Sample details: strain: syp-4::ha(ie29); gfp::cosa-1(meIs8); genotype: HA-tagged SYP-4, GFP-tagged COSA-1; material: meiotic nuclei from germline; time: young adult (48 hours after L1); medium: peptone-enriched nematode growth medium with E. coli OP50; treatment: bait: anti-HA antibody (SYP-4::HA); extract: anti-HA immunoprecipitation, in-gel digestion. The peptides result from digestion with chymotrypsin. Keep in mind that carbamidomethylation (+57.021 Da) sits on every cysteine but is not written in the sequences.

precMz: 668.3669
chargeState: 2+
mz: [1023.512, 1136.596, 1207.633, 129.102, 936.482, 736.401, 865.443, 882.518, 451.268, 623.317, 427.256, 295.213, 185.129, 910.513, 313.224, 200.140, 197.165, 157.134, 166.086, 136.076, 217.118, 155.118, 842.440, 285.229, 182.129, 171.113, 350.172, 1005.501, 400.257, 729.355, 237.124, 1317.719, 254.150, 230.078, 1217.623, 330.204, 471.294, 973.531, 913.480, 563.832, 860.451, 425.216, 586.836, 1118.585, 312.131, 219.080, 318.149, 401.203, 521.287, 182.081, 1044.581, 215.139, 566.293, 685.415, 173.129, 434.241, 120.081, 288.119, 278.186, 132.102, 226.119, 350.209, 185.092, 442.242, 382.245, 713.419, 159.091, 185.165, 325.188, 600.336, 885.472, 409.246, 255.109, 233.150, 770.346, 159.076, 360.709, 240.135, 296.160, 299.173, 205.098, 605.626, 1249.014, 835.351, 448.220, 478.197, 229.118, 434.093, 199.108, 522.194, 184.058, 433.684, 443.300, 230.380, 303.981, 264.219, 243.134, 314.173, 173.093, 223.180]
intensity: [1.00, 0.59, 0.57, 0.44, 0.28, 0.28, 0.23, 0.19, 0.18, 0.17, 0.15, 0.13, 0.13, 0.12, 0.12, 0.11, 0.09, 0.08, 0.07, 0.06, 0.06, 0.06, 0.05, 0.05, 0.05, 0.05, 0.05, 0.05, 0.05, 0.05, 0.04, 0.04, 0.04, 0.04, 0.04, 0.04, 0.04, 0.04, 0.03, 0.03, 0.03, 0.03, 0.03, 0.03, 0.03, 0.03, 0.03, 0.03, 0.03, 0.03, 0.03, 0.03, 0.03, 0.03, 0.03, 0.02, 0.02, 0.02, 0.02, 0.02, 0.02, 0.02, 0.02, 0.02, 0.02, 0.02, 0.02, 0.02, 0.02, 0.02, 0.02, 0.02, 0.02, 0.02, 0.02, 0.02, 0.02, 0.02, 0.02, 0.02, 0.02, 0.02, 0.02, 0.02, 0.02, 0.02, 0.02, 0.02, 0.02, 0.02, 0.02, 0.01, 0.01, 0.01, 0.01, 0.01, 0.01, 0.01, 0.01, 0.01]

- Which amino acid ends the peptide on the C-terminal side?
  Y, tyrosine.

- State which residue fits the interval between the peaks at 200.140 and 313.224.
  Taking the difference yields 113.084, in agreement with leucine or isoleucine (L/I), residue mass 113.084.

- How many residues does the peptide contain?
  A total of 12 residues.

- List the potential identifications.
  * KAISAELGDRLY | 99%

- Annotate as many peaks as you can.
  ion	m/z
y1	182.081
y3	451.268
y4	566.293
y5	623.317
y6	736.401
y7	865.443
y8	936.482
y9	1023.512
y10	1136.596
y11	1207.633
b2	200.140
b3	313.224
b4	400.257
b5	471.294
b6	600.336
b7	713.419
b9	885.472
b10++	521.287
y3-NH3	434.241
y9-H2O	1005.501
y10-H2O	1118.585
b2-H2O	182.129
b3-H2O	295.213
b4-H2O	382.245
a3	285.229
a5	443.300
AI-CO internal	157.134
SA internal	159.076
LG internal	171.113
AI internal	185.129
EL-CO internal	215.139
EL internal	243.134
SAE internal	288.119
AEL-H2O internal	296.160
AEL internal	314.173
ISAE internal	401.203
LGDR internal	442.242
Y immonium	136.076